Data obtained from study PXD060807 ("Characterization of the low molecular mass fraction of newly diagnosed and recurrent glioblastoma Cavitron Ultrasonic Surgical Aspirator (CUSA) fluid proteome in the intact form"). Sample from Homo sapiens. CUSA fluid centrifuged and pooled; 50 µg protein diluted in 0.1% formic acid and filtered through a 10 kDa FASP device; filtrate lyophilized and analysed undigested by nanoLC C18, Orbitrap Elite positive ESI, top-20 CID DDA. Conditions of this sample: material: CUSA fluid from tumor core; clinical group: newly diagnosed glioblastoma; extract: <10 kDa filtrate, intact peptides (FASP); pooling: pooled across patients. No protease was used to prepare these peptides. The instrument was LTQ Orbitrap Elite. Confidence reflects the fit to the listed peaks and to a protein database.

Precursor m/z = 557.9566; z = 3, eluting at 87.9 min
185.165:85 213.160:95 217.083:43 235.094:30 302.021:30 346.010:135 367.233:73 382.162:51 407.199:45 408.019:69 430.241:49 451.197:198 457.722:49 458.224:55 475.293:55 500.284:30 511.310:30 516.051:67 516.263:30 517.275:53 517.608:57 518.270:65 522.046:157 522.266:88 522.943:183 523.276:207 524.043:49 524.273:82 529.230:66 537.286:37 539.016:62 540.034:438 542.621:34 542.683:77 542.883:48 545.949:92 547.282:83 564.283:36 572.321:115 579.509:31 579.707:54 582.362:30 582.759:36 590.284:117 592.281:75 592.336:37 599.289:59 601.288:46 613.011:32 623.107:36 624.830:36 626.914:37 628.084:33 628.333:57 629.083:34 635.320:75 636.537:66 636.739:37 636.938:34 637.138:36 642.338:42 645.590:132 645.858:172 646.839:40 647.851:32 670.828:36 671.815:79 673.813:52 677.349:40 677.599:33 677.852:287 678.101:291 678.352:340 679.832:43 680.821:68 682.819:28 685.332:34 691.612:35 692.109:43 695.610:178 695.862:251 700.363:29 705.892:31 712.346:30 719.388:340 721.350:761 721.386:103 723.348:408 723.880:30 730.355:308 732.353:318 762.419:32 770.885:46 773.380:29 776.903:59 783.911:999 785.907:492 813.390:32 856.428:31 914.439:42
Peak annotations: 235.094: y2 +ES; 382.162: y3 +F; 529.230: y4 +F; 685.332: y5 +R; 813.390: y6 +Q; 407.199: y6^2; 914.439: y7 +T; 457.722: y7^2; 599.289: y9^2 +PW; 680.821: y10^2 +Y; 730.355: y11^2 +V; 213.160: b2 +LV; 475.293: b4 +VY; 572.321: b9^2; 645.858: b10^2 +F; 719.388: b11^2 +F; 783.911: b12^2 +E; 217.083: y2-18; 590.284: y9-18^2; 671.815: y10-18^2; 721.350: y11-18^2; 770.885: y12-18^2; 185.165: a2; 458.224: y7^2 13C
Interpretation: LVVYPWTQRFFES
Conf.: 99%
Alternatives: none in contention
PTMs: none; Elemental formula: C82H114N18O20; Calculated monoisotopic mass: 1670.8457 Da; Share of listed intensity explained: 35%; Bond coverage: 10 of 12; Neutral mass: 1670.848 Da; Order taken from the database: L1-V2, P5-W6